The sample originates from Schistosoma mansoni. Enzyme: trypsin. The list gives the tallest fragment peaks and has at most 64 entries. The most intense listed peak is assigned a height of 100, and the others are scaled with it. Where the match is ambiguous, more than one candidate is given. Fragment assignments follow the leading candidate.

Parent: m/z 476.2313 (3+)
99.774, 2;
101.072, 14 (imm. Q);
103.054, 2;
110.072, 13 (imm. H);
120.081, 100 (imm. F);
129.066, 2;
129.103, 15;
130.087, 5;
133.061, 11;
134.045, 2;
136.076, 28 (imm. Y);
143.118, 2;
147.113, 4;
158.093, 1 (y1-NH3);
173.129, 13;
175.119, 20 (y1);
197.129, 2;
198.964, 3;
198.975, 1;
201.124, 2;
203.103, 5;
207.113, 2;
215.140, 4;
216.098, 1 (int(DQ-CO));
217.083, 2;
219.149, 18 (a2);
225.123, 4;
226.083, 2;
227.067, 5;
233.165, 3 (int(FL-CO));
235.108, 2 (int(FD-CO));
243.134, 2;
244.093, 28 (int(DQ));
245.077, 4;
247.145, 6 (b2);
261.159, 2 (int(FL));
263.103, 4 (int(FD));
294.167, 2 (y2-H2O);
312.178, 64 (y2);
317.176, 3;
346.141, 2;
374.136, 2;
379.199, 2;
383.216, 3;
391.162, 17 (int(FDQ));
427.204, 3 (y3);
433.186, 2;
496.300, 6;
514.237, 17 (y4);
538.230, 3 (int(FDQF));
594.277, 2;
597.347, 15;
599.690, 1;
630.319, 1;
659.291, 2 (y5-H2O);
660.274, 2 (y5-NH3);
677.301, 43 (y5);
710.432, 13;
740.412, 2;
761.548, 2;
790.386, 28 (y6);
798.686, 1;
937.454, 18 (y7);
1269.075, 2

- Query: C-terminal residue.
  Arginine (R)

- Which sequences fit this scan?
  VFDQFLYSDHR (confidence 99%)

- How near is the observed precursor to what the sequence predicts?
  Theoretical m/z 476.2298; mass error +3.0 ppm.

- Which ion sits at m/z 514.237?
  That's y4 at m/z 514.237, in other words the last 4 residues (SDHR), charge 1+.

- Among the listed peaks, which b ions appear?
  b2.

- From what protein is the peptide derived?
  FHA domain-containing protein (A0A5K4F6Q6), residues 343 to 353.